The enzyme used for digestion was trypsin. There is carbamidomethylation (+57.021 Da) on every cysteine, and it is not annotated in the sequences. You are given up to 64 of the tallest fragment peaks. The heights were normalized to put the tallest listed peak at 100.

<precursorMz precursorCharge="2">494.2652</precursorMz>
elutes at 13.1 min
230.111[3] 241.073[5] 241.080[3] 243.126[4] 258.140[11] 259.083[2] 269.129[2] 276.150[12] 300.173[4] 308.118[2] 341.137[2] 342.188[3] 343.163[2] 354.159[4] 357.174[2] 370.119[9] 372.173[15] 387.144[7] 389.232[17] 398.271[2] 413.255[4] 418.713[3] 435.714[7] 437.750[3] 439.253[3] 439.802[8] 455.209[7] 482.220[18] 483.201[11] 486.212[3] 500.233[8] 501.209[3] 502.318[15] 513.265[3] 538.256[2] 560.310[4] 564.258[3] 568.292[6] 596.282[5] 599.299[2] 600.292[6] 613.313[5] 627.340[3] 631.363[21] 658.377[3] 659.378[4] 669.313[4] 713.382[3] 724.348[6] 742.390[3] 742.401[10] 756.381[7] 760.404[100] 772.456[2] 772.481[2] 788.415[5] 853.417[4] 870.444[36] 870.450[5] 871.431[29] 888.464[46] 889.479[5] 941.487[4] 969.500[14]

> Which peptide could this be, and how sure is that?
VQEELIEK - 0.99

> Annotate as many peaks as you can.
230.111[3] [unknown] 241.073[5] [unknown] 241.080[3] [unknown] 243.126[4] [unknown] 258.140[11] [y2-H2O+] 259.083[2] [unknown] 269.129[2] [unknown] 276.150[12] [y2+] 300.173[4] [unknown] 308.118[2] [unknown] 341.137[2] [unknown] 342.188[3] [unknown] 343.163[2] [unknown] 354.159[4] [unknown] 357.174[2] [b3+] 370.119[9] [unknown] 372.173[15] [int. EEL] 387.144[7] [int. QEE] 389.232[17] [y3+] 398.271[2] [unknown] 413.255[4] [unknown] 418.713[3] [unknown] 435.714[7] [unknown] 437.750[3] [unknown] 439.253[3] [unknown] 439.802[8] [unknown] 455.209[7] [unknown] 482.220[18] [unknown] 483.201[11] [unknown] 486.212[3] [b4+] 500.233[8] [int. QEEL] 501.209[3] [unknown] 502.318[15] [y4+] 513.265[3] [unknown] 538.256[2] [unknown] 560.310[4] [unknown] 564.258[3] [unknown] 568.292[6] [unknown] 596.282[5] [unknown] 599.299[2] [b5+] 600.292[6] [unknown] 613.313[5] [unknown] 627.340[3] [unknown] 631.363[21] [y5+] 658.377[3] [unknown] 659.378[4] [unknown] 669.313[4] [unknown] 713.382[3] [unknown] 724.348[6] [unknown] 742.390[3] [unknown] 742.401[10] [y6-H2O+] 756.381[7] [unknown] 760.404[100] [y6+] 772.456[2] [unknown] 772.481[2] [unknown] 788.415[5] [unknown] 853.417[4] [unknown] 870.444[36] [unknown] 870.450[5] [y7-H2O+] 871.431[29] [y7-NH3+] 888.464[46] [y7+] 889.479[5] [unknown] 941.487[4] [unknown] 969.500[14] [unknown]

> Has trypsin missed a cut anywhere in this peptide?
No, none.

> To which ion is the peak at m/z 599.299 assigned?
m/z 599.299 is due to b5+, that is, the first 5 residues (VQEEL), charge 1+.